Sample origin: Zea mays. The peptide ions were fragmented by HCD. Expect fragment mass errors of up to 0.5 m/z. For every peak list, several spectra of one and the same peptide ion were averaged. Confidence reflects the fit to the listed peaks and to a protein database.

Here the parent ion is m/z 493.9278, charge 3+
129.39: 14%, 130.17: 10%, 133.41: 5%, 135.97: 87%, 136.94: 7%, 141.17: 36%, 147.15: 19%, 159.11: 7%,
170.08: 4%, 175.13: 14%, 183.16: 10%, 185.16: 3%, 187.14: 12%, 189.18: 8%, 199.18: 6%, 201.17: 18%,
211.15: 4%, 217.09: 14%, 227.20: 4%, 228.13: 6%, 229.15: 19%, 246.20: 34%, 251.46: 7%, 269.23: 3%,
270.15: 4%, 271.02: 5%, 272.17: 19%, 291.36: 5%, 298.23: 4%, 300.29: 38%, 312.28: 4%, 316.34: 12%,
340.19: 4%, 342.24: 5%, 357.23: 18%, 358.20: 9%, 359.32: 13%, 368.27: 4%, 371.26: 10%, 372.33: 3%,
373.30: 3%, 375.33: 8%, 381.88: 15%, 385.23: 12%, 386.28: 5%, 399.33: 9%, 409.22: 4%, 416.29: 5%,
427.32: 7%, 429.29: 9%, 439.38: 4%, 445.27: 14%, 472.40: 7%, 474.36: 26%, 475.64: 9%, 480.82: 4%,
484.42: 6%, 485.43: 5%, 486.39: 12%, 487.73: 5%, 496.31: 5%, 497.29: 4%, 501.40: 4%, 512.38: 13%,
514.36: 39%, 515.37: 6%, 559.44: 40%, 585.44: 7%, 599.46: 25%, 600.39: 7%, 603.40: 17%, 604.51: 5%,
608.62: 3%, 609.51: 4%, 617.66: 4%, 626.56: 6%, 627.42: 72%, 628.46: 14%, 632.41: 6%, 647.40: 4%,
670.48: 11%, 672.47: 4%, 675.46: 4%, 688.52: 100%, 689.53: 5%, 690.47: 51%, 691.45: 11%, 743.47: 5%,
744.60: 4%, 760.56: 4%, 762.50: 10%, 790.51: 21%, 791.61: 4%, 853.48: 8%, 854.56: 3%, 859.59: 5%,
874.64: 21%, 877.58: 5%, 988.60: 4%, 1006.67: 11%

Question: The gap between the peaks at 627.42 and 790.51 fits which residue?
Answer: With a residue mass of 163.06, tyrosine (Y) matches the gap of 163.09.

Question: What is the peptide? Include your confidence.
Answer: DLRELYSEVEVK
Probability: 0.99

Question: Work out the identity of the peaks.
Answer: Imm-Y 135.97 | y1 147.15 | a2 201.17 | b2-18 211.15 | b2 229.15 | y2 246.20 | y3-18 or a3 357.23 | b3-17 368.27 | y3 375.33 | b3 385.23 | y7^2+ 427.32 | b7^2+ 439.38 | y4 474.36 | b4-18 496.31 | b4 514.36 | b4 13C 515.37 | a5 599.46 | y5 603.40 | y5 13C 604.51 | y10^2+ 626.56 | b5 627.42 | b5 13C 628.46 | y6 690.47 | y6 13C 691.45 | b6 790.51 | b6 13C 791.61 | y7 853.48 | y7 13C 854.56 | b7 877.58 | b8 1006.67

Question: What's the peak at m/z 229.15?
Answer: The ion at m/z 229.15 is b2, corresponding to the first 2 residues (DL), charge 1+.

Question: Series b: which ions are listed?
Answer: b2, b3, b4, b5, b6, b7 and b8.

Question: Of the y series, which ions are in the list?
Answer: y1, y2, y3, y4, y5, y6, y7 and y10.